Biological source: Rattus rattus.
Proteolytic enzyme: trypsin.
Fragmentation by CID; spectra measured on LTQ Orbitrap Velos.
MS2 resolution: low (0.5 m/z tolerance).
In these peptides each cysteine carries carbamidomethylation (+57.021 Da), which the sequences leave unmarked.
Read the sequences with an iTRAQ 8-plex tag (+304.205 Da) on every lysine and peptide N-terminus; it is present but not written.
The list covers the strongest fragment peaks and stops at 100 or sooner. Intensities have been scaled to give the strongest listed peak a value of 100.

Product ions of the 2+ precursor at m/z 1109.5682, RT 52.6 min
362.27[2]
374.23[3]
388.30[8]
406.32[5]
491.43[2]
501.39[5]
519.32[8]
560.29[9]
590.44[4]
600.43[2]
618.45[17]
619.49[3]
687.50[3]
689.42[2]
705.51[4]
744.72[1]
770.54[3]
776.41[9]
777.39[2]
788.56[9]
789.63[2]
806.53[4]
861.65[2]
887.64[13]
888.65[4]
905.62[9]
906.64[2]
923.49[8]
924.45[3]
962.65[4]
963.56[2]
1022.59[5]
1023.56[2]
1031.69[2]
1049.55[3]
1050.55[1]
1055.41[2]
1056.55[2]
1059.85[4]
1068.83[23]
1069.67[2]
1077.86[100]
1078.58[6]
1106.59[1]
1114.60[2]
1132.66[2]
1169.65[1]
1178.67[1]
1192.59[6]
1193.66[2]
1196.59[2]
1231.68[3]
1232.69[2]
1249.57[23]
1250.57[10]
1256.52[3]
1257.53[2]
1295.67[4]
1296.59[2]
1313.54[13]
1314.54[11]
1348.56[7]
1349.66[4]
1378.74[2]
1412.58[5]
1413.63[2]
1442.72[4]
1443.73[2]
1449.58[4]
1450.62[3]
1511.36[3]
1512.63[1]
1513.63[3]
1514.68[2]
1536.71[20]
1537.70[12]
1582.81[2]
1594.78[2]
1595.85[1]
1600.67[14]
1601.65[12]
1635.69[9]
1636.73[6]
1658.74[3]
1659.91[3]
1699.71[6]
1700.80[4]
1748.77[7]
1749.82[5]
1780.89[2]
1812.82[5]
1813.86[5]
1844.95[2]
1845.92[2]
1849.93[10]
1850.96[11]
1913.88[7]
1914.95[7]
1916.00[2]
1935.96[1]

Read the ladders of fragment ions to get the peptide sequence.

A neutral mass of 2217.122 Da follows from the precursor at m/z 1109.5682 with charge 2+.

y ladder as read from the C-terminus, with water plus a proton (19.018) as the base:
y ion 374.23: +355.21 = residues left unassigned
y ion 560.29: +186.06 = a gap that fits W, or A + D, or E + G, or S + V (order open)
y ion 689.42: +129.13 = E
y ion 776.41: +86.99 = S
y ion 923.49: +147.08 = F
y ion 1022.59: +99.10 = V
y ion 1256.52: +233.93 = a gap that fits A + Y, or F + S, or H + P, or M(+15.99) + S (order open)
y ion 1313.54: +57.02 = G
y ion 1412.58: +99.04 = V
y ion 1513.63: +101.05 = T
y ion 1600.67: +87.04 = S
y ion 1812.82: +212.15 = a gap that fits D + P, or L/I + V (order open)
Final y -> MH+: 405.31 = T with the terminal +304.21

With a proton (1.007) as the starting point, the b ladder from the N-terminus reads:
b1 406.32: +405.31 = T with the terminal +304.21
b2 519.32: +113.00 = L/I
b3 618.45: +99.13 = V
b4 705.51: +87.06 = S
b5 806.53: +101.02 = T
b6 905.62: +99.09 = V
b7 962.65: +57.03 = G
b8 1049.55: +86.90 = S
b ion 1442.72: +393.17 = residues left unassigned
b ion 1658.74: +216.02 = a gap that fits D + T, or E + S (order open)
b ion 1844.95: +186.21 = a gap that fits W, or A + D, or E + G, or S + V (order open)
From the end of the b ladder to the whole peptide (MH+, less water): 355.17 = residues left unassigned

Joining the ladders at b 1049.55 and y 1022.59: 147.00 = a gap consistent with F, or M(+15.99)

The steps fix TLVSTVGS{147.00}VFSE{186.21}{355.21}, where a mass stands for residues that they leave open. Read L as L or I.

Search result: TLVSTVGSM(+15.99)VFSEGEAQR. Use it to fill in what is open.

- M(+15.99): calculated 147.035, observed 147.00
- GE: calculated 186.064, observed 186.21
- AQR: calculated 355.197, observed 355.21
Peptide mass: 2217.125 Da (calculated).

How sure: 99%
Ions assigned: y3 (374.23); b1 (406.32); a2 (491.43); b2-H2O (501.39); b2 (519.32); y5 (560.29); a3 (590.44); b3-H2O (600.43); b3 (618.45); b3 iso1 (619.49); b4-H2O (687.50); y6 (689.42); b4 (705.51); y7 (776.41); y7 iso1 (777.39); b5-H2O (788.56); b5-H2O iso1 (789.63); b5 (806.53); b6-H2O (887.64); b6-H2O iso1 (888.65); b6 (905.62); b6 iso1 (906.64); y8 (923.49); y8 iso1 (924.45); b7 (962.65); b7 iso1 (963.56); y9 (1022.59); y9 iso1 (1023.56); b8 (1049.55); b8 iso1 (1050.55); b9-H2O (1178.67); y11 (1256.52); y11 iso1 (1257.53); y12 (1313.54); y12 iso1 (1314.54); y13 (1412.58); y13 iso1 (1413.63); b11 (1442.72); b11 iso1 (1443.73); y14 (1513.63); y14 iso1 (1514.68); y15 (1600.67); y15 iso1 (1601.65); b13 (1658.74); b13 iso1 (1659.91); y17 (1812.82); y17 iso1 (1813.86); b15 (1844.95); b15 iso1 (1845.92)